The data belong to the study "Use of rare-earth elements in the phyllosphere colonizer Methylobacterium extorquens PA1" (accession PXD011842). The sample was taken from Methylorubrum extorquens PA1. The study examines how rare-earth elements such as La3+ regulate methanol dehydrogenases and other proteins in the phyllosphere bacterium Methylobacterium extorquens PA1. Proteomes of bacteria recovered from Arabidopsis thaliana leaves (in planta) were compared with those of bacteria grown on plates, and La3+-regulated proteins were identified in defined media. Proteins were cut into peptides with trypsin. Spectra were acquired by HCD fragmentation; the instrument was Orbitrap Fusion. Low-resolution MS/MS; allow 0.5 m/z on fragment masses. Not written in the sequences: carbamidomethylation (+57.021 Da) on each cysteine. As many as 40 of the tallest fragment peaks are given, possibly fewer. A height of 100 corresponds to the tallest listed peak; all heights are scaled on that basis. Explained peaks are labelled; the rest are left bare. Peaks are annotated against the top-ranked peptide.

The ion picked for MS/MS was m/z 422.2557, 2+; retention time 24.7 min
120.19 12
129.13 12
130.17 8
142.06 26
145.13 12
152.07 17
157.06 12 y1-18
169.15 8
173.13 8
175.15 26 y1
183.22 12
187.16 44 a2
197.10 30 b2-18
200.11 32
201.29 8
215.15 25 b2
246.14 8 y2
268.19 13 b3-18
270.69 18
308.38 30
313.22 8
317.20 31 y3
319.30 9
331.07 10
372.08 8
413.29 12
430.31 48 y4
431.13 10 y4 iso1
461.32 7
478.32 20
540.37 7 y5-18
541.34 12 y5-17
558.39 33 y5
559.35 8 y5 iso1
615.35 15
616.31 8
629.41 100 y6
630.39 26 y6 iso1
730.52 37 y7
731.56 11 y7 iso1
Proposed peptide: LTAQIAAR
Assignment confidence: 99%
Runners-up: none
Mods: none | Chemical formula: C36H66N12O11 | Error: -0.7 ppm | Measured neutral mass: 842.497 Da